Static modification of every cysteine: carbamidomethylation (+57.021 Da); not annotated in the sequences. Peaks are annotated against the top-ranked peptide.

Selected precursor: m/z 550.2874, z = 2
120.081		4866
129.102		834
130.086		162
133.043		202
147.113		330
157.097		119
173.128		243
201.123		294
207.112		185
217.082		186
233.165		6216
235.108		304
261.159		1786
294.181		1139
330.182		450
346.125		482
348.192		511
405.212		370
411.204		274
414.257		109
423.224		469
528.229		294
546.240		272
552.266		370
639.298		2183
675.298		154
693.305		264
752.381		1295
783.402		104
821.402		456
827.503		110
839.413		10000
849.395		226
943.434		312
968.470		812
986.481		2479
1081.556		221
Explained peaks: y1 +K 147.113 | y2 +F 294.181 | y3 +E 423.224 | y4 +E 552.266 | y5 +S 639.298 | y6 +L 752.381 | y7 +S 839.413 | y8 +F 986.481 | b2 +LF 261.159 | b3 +S 348.192 | y1-H2O 129.102 | y1-NH3 130.086 | y3-H2O 405.212 | y7-H2O 821.402 | y7-H2O++ 411.204 | y8-H2O 968.470 | b3-H2O 330.182 | a2 233.165 | internal-SL-CO 173.128 | internal-SL 201.123 | internal-FS-CO 207.112 | internal-SE 217.082 | internal-FS 235.108 | internal-SEE 346.125 | F immonium 120.081
Assignment: LFSLSEEFK, 99%
Modified residues: none; Chemical formula: C52H78N10O16; Precursor mass error: +0.5 ppm; Matched intensity: 94%; Backbone bonds with an ion: 8 of 8; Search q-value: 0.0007; Observed mass: 1098.560 Da; Order not shown by the fragments: none

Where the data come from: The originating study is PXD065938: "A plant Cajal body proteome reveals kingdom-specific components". The biological source of the sample is Nicotiana benthamiana. Enzyme: trypsin. Fragment peaks have been charge-reduced to 1+ wherever their charge could be determined.